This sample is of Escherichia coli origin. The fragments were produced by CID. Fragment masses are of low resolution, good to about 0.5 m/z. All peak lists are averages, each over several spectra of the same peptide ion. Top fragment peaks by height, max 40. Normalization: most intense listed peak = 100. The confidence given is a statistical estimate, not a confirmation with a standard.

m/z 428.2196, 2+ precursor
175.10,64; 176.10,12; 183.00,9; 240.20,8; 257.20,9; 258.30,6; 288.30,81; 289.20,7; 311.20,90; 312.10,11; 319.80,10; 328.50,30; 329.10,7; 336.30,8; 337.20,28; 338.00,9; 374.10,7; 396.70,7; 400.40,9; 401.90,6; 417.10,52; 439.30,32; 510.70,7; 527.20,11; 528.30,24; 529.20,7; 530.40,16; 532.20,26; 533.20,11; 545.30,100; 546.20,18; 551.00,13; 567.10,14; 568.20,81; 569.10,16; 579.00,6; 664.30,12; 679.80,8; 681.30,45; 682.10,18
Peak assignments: 175.10: y1 +R | 288.30: y2 +L | 417.10: y3 +E | 545.30: y4 +Q | 337.20: y5(2+) +Q | 183.00: b2 +Q(pyro)A | 311.20: b3 +Q | 439.30: b4 +Q | 568.20: b5 +E | 681.30: b6 +L | 527.20: y4-H2O | 528.30: y4-NH3 | 664.30: b6-NH3 | 529.20: y4-NH3 iso1 | 546.20: y4 iso1 | 569.10: b5 iso1
First choice: Q(pyro)AQQELR
Reliability: 99%
Share of listed intensity explained: 72% | Protein: Phosphoserine aminotransferase (serC, P23721) | Protein positions: 21-27